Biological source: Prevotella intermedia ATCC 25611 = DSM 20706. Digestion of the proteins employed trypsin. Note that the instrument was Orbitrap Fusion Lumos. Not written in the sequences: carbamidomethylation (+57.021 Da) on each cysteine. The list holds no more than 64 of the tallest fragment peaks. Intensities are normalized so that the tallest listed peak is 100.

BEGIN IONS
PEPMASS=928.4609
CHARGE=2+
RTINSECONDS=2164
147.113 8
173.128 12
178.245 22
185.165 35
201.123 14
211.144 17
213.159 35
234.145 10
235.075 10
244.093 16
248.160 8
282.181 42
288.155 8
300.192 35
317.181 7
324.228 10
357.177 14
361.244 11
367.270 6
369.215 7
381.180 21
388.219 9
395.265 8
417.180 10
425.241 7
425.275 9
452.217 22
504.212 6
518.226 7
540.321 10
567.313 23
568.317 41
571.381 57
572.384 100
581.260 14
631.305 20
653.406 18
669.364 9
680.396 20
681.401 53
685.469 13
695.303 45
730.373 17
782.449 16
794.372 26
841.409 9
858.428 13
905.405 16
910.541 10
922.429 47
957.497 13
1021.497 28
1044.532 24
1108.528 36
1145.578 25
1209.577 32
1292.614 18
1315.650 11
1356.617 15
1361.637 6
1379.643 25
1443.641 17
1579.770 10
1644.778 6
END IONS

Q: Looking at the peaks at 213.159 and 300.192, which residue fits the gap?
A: Between the peaks lies a gap of 87.033, matching serine (S), for which the residue mass is 87.032.

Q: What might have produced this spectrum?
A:
* VLSLSM(+15.99)TSVQVNEAM(+15.99)SK (confidence 99%)

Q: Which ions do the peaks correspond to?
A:
y1: 147.113
internal-LS-CO: 173.128
a2: 185.165
internal-LS: 201.123
b2: 213.159
y2: 234.145
internal-SM(+15.99): 235.075
internal-NE: 244.093
b3-H2O: 282.181
internal-SLS: 288.155
b3: 300.192
y3-CH4SO: 317.181
y3: 381.180
y4-CH4SO: 388.219
b4-H2O: 395.265
y4: 452.217
y5: 581.260
y6-CH4SO: 631.305
y6: 695.303
b7-H2O: 730.373
y7: 794.372
y8-CH4SO: 858.428
y8-NH3: 905.405
y8: 922.429
y9-CH4SO: 957.497
y9: 1021.497
b10-H2O: 1044.532
y10: 1108.528
y11-CH4SO: 1145.578
y11: 1209.577
y12-CH4SO: 1292.614
y12: 1356.617
y13-CH4SO: 1379.643
y13: 1443.641
y15-CH4SO: 1579.770

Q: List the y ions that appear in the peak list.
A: y1, y2, y3, y4, y5, y6, y7, y8, y9, y10, y11, y12 and y13.

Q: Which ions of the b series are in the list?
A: b2 and b3.